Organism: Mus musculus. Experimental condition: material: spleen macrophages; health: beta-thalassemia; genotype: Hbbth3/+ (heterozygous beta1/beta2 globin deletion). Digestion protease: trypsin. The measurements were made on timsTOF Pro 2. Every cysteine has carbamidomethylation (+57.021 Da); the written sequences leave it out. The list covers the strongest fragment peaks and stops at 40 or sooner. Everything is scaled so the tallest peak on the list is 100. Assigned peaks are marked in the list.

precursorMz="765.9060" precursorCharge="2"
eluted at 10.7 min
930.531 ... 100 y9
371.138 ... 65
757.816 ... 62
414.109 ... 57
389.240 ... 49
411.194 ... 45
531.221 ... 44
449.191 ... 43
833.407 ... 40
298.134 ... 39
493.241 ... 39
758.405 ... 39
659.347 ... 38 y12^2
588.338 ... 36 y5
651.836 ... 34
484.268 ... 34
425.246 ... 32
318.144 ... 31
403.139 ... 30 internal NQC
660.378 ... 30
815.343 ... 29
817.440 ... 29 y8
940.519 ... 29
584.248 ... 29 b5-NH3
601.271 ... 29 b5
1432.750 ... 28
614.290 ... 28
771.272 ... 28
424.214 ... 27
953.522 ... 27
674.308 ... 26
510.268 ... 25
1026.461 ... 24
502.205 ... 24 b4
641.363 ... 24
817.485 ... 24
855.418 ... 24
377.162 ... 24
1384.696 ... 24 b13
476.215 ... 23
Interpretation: VNQCVIGTAQANKK
Estimated confidence: high, 90%
Lower-ranked matches: none
Modified residues: only the fixed ones; Elemental formula: C63H111N21O21S; Calculated monoisotopic mass: 1529.7984 Da; Precursor error: -0.6 ppm; Matched intensity: 24%; Order not shown by the fragments: V1-N2, Q3-C4, G7-A9, Q10-K13